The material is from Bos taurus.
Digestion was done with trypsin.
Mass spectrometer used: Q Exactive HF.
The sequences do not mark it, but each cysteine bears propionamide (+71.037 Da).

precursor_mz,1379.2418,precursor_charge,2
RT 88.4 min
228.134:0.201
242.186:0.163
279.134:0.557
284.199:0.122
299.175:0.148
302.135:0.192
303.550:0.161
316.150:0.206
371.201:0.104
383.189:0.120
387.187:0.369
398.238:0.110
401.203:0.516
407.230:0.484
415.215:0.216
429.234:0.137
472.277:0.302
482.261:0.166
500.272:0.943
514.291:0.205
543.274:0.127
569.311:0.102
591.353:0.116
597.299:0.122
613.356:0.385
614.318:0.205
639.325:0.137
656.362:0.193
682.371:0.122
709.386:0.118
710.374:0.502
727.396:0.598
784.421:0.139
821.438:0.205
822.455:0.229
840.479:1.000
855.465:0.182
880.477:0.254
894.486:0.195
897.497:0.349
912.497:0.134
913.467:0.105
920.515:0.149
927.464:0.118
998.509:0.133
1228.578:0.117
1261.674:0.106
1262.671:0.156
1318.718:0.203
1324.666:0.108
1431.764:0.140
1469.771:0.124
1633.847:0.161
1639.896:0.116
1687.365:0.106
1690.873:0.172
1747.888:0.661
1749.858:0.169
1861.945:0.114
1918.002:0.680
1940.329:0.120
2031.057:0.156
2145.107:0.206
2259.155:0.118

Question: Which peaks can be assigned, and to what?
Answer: {"y2": 279.134, "y3": 407.230, "y5": 591.353, "y7": 821.438, "y8": 920.515, "y11": 1261.674, "y12": 1318.718, "y15": 1633.847, "y16": 1690.873, "y17": 1747.888, "y19": 1918.002, "y20": 2031.057, "y21": 2145.107, "b4": 401.203, "b5": 500.272, "b6": 613.356, "b7": 727.396, "b8": 840.479, "b9": 897.497, "b4-H2O": 383.189, "b5-H2O": 482.261, "b7-H2O": 709.386, "b7-NH3": 710.374, "b9-NH3": 880.477, "a5": 472.277, "internal IN": 228.134, "internal LK": 242.186, "internal IGI": 284.199, "internal TEA": 302.135, "internal TDV": 316.150, "internal INIG": 398.238, "internal TEAL": 415.215, "internal ITDV": 429.234, "y11 isotope": 1262.671}

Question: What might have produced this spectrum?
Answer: AITDVINIGIGGSDLGPLMVTEALKPY (99%)